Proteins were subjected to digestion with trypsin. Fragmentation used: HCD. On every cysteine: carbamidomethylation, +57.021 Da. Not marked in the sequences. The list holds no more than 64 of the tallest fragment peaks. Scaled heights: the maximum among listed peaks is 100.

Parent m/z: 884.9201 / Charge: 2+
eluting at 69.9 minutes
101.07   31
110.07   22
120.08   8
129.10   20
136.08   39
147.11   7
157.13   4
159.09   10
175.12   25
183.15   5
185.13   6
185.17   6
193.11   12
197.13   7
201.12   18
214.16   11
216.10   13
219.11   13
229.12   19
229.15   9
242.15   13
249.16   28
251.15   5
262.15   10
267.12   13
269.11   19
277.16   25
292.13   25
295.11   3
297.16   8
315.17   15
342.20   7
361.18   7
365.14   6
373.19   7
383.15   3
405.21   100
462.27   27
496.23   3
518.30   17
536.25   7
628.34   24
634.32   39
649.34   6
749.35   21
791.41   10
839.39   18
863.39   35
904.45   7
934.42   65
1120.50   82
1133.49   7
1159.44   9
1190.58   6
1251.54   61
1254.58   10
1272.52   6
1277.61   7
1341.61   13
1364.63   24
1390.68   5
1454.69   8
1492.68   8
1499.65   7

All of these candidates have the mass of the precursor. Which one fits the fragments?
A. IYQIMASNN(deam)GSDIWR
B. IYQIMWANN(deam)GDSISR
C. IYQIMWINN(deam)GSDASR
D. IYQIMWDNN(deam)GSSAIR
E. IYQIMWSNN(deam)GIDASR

B
Counting the matched b and y ions gives 9 for A, 15 for B, 11 for C, 10 for D and 11 for E.

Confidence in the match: 0.99
Assigned peaks:
- y1, 175.12
- y2, 262.15
- y4, 462.27
- y6, 634.32
- y7, 749.35
- y8, 863.39
- y9, 934.42
- y10, 1120.50
- y11, 1251.54
- y12, 1364.63
- y13, 1492.68
- b2, 277.16
- b3, 405.21
- b4, 518.30
- b5, 649.34
- a2, 249.16
- int SI, 201.12
- int QI-CO, 214.16
- int QI, 242.15
- int YQ, 292.13
- int QIM, 373.19
- int YQIM, 536.25
- imm Q, 101.07
- imm Y, 136.08
- imm W, 159.09